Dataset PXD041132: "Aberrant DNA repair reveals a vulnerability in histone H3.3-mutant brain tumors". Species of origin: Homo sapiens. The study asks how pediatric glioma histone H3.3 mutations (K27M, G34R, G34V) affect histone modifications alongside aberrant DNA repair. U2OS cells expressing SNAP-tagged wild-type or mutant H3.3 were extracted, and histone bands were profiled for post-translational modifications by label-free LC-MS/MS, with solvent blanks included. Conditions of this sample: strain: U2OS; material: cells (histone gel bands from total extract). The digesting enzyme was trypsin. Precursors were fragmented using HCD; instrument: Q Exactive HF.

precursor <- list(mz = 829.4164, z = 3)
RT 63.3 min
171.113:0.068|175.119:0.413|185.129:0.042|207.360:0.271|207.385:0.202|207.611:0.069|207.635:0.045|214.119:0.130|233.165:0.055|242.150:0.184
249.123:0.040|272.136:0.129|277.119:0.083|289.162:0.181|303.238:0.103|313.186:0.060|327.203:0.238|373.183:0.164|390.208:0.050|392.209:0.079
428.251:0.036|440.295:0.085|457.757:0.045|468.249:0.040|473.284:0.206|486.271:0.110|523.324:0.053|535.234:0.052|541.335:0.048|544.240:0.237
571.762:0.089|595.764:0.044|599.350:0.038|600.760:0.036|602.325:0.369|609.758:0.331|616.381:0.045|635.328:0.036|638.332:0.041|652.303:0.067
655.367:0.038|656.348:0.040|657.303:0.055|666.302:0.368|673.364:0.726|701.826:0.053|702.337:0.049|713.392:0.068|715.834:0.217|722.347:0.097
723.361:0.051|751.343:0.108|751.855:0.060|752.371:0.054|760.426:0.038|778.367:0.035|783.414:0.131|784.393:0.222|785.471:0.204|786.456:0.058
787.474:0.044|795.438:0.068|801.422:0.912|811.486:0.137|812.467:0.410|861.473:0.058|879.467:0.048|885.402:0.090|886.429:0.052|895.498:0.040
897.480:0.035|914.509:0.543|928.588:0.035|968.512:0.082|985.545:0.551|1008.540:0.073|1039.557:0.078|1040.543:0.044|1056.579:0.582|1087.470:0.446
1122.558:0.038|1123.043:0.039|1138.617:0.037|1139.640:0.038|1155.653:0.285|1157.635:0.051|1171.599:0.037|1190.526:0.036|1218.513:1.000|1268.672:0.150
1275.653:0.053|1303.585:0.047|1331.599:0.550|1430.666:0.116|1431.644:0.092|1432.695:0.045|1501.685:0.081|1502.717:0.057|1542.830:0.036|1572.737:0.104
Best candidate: STDHPK(+56.03)YSDMIVAAIQAEK(+56.03)NR (prob. 90%)
Mods: propionylation on K6 and propionylation on K19 | Chemical formula: C107H172N30O36S | Monoisotopic mass: 2485.2271 Da | Precursor error: +0.1 ppm | Cleavages seen: 13 of 20 | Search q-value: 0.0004 | Organism: Homo sapiens | Observed mass: 2485.227 Da | Residues the ladder does not order: S1-K6, Y7-D9
Marked peaks: 175.119 [y1], 289.162 [y2], 473.284 [y3], 602.325 [y4], 673.364 [y5], 801.422 [y6], 914.509 [y7], 457.757 [y7^2], 985.545 [y8], 1056.579 [y9], 1155.653 [y10], 722.347 [b6], 1087.470 [b9], 544.240 [b9^2], 1218.513 [b10], 609.758 [b10^2], 1331.599 [b11], 666.302 [b11^2], 1430.666 [b12], 715.834 [b12^2], 1572.737 [b14], 272.136 [y2-NH3], 783.414 [y6-H2O], 784.393 [y6-NH3], 392.209 [y6-H2O^2], 897.480 [y7-NH3], 968.512 [y8-NH3], 1039.557 [y9-NH3], 1138.617 [y10-NH3], 535.234 [b9-H2O^2], 657.303 [b11-H2O^2], 778.367 [b14-NH3^2], 171.113 [VA internal], 185.129 [AI internal], 242.150 [IQ internal], 313.186 [AIQ internal]